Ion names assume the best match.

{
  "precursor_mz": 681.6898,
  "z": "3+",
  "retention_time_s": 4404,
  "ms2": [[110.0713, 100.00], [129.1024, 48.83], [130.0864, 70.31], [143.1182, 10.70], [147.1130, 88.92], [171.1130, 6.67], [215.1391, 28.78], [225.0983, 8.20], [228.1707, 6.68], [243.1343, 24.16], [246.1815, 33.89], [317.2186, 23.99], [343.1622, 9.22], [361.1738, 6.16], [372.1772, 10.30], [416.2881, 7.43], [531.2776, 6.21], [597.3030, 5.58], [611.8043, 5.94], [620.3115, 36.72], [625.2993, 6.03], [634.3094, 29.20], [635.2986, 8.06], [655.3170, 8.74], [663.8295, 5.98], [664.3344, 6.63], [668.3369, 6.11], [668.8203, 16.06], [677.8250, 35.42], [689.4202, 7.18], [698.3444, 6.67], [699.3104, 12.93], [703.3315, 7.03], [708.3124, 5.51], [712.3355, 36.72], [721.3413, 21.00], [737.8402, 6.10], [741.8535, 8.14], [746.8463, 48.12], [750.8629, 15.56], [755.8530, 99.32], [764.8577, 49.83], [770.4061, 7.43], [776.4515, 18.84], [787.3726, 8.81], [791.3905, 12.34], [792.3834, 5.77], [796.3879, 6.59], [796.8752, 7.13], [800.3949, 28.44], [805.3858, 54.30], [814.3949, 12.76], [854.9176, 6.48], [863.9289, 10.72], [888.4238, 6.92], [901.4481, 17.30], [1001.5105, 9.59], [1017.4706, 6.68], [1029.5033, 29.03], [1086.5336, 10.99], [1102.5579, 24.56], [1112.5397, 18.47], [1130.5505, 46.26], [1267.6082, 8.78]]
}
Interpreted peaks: 110.07 imm. H; 129.10 y(1)-H2O; 130.09 y(1)-NH3; 143.12 int(VA-CO); 147.11 y(1); 171.11 int(VA); 215.14 a(2); 225.10 int(HS); 228.17 y(2)-H2O; 243.13 b(2); 246.18 y(2); 317.22 y(3); 361.17 int(SSSV); 372.18 b(3); 416.29 y(4); 625.30 b(10)-H2O 2+; 634.31 b(10) 2+; 668.82 b(11)-H2O 2+; 677.83 b(11) 2+; 689.42 y(7); 712.34 b(12)-H2O 2+; 721.34 b(12) 2+; 755.85 b(13)-H2O 2+; 764.86 b(13) 2+; 770.41 b(6); 776.45 y(8); 805.39 b(14)-H2O 2+; 814.39 b(14) 2+; 854.92 b(15)-H2O 2+; 863.93 b(15) 2+; 901.45 b(7); 1001.51 a(8); 1029.50 b(8); 1102.56 a(9); 1112.54 b(9)-H2O; 1130.55 b(9); 1267.61 b(10)
Possible sequences: {"IEEIREMQTHSSSVVAVK": "99%"}
Modifications: none; Theoretical neutral mass: 2042.0466 Da; Mass error: +0.5 ppm; Intensity explained: 77%; Bond coverage: 14 of 17; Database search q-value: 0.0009; Neutral mass: 2042.048 Da; Specificity: one end was not made by the enzyme; Stretches of unproven order: I1-E2, I4-E6

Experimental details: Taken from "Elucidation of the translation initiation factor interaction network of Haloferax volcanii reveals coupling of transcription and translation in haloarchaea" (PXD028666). The material is from Haloferax volcanii. Recorded for this sample: material: cytoplasmic extract, nickel affinity eluate; extract: His6-tag co-affinity isolation, tryptic digest. The digestion used trypsin. Peptides were fragmented with HCD and the spectra were recorded on LTQ Orbitrap Velos.